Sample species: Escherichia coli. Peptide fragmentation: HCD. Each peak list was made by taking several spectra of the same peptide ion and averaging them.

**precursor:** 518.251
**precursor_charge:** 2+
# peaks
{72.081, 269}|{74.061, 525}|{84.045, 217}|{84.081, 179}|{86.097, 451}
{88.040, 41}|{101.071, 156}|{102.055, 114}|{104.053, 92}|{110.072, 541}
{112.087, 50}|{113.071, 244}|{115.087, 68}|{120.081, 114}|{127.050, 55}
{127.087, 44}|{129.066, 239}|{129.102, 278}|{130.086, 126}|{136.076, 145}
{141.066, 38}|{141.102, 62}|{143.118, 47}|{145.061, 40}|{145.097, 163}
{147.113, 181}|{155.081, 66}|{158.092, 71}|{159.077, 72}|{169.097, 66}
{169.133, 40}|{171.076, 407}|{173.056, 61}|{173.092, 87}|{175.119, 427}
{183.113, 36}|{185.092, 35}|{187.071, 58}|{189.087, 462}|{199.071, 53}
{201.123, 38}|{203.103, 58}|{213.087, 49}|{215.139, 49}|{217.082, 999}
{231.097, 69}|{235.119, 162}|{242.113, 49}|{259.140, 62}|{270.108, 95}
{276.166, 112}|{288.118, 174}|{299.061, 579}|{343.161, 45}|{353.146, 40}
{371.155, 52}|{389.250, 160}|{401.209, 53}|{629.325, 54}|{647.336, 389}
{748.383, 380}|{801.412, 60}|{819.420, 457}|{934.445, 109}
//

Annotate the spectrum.
74.061 = a1, 84.045 = imm E-H2O, 86.097 = imm L/I, 88.040 = imm D, 102.055 = imm E, 112.087 = imm R-NH3, 145.097 = AT-CO internal, 155.081 = AT-H2O internal, 158.092 = y1-NH3, 159.077 = DA-CO internal, 173.092 = AT internal, 175.119 = y1, 187.071 = DA internal, 189.087 = a2, 199.071 = b2-H2O, 203.103 = TE-CO internal, 213.087 = TE-H2O internal, 215.139 = LT internal, 217.082 = b2, 231.097 = TE internal, 259.140 = y2-NH3, 270.108 = b3-H2O, 276.166 = y2, 288.118 = b3, 371.155 = b4-H2O, 389.250 = y3, 401.209 = y7-H2O^2, 629.325 = y5-H2O, 647.336 = y5, 748.383 = y6, 801.412 = y7-H2O, 819.420 = y7, 934.445 = y8

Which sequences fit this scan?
{"TDATEELTR": "99%"}

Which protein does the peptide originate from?
RepFIB replication protein A (repB, Q57154), residues 48 to 56.

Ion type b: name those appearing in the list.
b2 and b3.